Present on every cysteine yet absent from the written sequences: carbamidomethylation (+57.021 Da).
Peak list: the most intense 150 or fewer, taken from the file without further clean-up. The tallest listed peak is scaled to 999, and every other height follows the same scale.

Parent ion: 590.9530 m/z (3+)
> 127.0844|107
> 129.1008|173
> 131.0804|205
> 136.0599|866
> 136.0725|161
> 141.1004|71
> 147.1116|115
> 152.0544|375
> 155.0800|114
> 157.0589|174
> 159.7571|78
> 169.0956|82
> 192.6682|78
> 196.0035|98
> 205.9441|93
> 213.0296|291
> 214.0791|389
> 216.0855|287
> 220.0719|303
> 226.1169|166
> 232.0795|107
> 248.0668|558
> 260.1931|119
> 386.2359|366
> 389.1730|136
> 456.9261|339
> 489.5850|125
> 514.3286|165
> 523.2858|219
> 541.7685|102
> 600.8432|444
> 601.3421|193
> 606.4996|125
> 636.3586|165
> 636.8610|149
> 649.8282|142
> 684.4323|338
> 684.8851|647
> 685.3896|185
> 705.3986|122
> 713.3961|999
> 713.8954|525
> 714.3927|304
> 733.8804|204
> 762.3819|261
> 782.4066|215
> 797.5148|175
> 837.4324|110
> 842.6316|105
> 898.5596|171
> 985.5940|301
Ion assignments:
y1 +K: 147.11
y2 +L: 260.19
y7: 782.41
y12++: 649.83
y14++ +PA: 733.88
y14+++: 489.59
y15++ +G: 762.38
b2 +SC: 248.07
y1-H2O: 129.10
y4-H3PO4: 386.24
y5-H3PO4: 514.33
y7-H3PO4: 684.43
y8-H3PO4: 797.51
y9-H3PO4: 898.56
y10-H3PO4: 985.59
y12-H3PO4++: 600.84
y13-H3PO4++: 636.36
y14-H3PO4++: 684.89
y15-H3PO4++: 713.40
a2: 220.07
internal-GP-CO: 127.08
internal-PA-CO: 141.10
internal-GP: 155.08
internal-PA: 169.10
internal-GPA: 226.12
y12-H3PO4++ 13C: 601.34
y13-H3PO4++ 13C: 636.86
y14-H3PO4++ 13C: 685.39
y15-H3PO4++ 13C: 713.90
y15-H3PO4++ 13C2: 714.39
Call: SCGPASQSTLGLKGS[+79.9663]LK 99%
Modified residues: phosphorylation on S15
Elemental formula: C70H124N21O28PS
Calculated monoisotopic mass: 1769.8383 Da
Backbone bonds with an ion: 6 of 16
Source protein: Nucleolar and spindle-associated protein 1 (NUSAP1, Q9BXS6)
Position in protein: 255-271
Precursor neutral mass: 1769.837 Da
Stretches of unproven order: S1-C2, P4-A5, S6-L10, G11-S15

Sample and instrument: Sample source (organism): Homo sapiens. Acquired on Orbitrap Fusion.